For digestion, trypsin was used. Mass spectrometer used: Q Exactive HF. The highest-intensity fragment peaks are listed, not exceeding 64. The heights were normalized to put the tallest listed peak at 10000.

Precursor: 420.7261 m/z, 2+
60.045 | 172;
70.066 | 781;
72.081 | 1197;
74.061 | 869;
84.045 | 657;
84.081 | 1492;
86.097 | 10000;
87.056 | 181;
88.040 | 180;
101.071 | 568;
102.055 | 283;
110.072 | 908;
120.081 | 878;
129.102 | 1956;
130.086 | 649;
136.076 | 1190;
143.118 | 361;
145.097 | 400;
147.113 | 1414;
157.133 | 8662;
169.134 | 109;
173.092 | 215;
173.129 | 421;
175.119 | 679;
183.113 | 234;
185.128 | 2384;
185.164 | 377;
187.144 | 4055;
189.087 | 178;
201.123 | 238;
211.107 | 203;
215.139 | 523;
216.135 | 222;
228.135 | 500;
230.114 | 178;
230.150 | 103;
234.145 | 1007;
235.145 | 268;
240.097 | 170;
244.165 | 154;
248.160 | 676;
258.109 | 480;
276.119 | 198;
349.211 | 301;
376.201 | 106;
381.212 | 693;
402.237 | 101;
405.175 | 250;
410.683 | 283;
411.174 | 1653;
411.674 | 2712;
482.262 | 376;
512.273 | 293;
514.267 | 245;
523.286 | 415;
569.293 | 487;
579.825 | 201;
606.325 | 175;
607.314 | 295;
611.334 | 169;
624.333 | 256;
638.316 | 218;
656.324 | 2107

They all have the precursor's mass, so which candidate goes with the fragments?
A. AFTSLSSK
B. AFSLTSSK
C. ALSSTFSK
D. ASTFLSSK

C
b and y ions matched in the spectrum: 3 for A, 3 for B, 8 for C and 3 for D.

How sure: high, 99%
Assigned peaks: {"147.113": "y1", "234.145": "y2", "381.212": "y3", "482.262": "y4", "569.293": "y5", "656.324": "y6", "185.128": "b2", "607.314": "b6", "129.102": "y1-H2O", "130.086": "y1-NH3", "216.135": "y2-H2O", "638.316": "y6-H2O", "376.201": "y7-H2O++", "157.133": "a2", "244.165": "a3", "173.129": "LS-CO internal", "183.113": "LS-H2O internal", "189.087": "ST internal", "201.123": "LS internal", "258.109": "SST-H2O internal", "276.119": "SST internal", "60.045": "imm S", "74.061": "imm T", "84.081": "imm K-NH3", "86.097": "imm L/I", "120.081": "imm F"}